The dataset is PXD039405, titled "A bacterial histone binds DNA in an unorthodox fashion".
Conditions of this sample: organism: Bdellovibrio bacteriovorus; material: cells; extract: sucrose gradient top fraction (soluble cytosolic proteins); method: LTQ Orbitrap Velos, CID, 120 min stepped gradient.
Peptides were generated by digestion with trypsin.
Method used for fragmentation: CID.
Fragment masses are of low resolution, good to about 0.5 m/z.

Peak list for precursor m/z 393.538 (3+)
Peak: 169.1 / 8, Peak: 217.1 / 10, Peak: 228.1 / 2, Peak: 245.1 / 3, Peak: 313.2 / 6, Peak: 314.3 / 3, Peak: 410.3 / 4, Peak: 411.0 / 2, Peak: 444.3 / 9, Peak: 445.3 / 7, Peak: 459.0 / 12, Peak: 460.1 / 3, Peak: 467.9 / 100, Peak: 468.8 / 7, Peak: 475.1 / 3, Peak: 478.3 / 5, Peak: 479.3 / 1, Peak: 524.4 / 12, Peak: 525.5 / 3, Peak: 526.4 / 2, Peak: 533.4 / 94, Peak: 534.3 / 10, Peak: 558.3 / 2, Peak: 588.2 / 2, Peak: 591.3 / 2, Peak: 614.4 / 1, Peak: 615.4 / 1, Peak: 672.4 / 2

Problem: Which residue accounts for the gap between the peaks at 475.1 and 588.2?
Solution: That is a gap of 113.1, so it matches leucine or isoleucine (L/I) (residue mass 113.1).

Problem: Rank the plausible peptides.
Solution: IMDDLIHHGK, 0.99

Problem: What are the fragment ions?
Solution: a2 = 217.1, b2 = 245.1, y7++ = 410.3, y8-H2O++ = 459.0, y8++ = 467.9, b4 = 475.1, y4 = 478.3, y4 13C = 479.3, y9-H2O++ = 524.4, y9++ = 533.4, b5 = 588.2, y5 = 591.3

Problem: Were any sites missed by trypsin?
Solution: None were missed.

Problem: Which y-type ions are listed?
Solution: y4, y5, y7, y8 and y9.

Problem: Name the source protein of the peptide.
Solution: Voltage-gated potassium channel (AZI87_04950, A0A162GNS9, Bdellovibrio bacteriovorus), residues 141 to 150; number of other genes with the same peptide: 3.

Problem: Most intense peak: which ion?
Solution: That's y8++ at m/z 467.9, in other words the last 8 residues (DDLIHHGK), charge 2+.